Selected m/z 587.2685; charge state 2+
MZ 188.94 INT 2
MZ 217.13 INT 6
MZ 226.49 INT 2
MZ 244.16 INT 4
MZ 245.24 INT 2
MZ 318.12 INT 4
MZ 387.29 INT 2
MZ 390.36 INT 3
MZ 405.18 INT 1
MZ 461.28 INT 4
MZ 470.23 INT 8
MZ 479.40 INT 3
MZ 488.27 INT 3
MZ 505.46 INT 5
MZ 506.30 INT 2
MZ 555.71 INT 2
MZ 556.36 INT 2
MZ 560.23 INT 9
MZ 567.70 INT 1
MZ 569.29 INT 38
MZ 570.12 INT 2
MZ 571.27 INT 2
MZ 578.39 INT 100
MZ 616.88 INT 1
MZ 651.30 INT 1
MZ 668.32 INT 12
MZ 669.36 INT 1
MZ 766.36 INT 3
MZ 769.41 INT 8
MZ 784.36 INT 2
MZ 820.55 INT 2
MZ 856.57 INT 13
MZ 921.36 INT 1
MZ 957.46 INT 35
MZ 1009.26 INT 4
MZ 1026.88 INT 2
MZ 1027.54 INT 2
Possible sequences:
1) SETSTYDSGVK | 99%
Modified residues: none
Elemental formula: C48H76N12O22
Calculated mass: 1172.5197 Da
Precursor mass error: +2.3 ppm
Intensity explained: 71%
Cleavages seen: 7 of 10
Neutral mass: 1172.522 Da
Order taken from the database: S1-E2, S8-V10
What each peak is:
mz,ion
217.13,b2
244.16,y5-H2O²⁺
318.12,b3
390.36,y4
470.23,y9-H2O²⁺
479.40,y9²⁺
505.46,y5
578.39,prec-H2O²⁺
668.32,y6
766.36,b7-H2O
769.41,y7
784.36,b7
856.57,y8
957.46,y9
1027.54,b10

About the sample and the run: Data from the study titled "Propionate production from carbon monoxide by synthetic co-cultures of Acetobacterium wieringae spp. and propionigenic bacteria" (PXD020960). The study's record names Acetobacterium wieringae and Anaerotignum neopropionicum DSM 3847. Sample details: strain: Acetobacterium wieringae strain JM + Anaerotignum neopropionicum DSM 3847; material: cell pellet; treatment: carbon monoxide with 20 mM acetate; medium: basal medium with 1 mM formate, 0.1 g/L yeast extract, 20 mM acetate, CO/N2/CO2 (50:30:20) headspace; time: day 4; extract: SDS lysate, in-gel trypsin digest; fraction: gel slice 1. Proteins were digested with trypsin. Spectra were acquired by CID fragmentation; the instrument was LTQ Orbitrap. The fragment scans are low resolution (about ±0.5 m/z).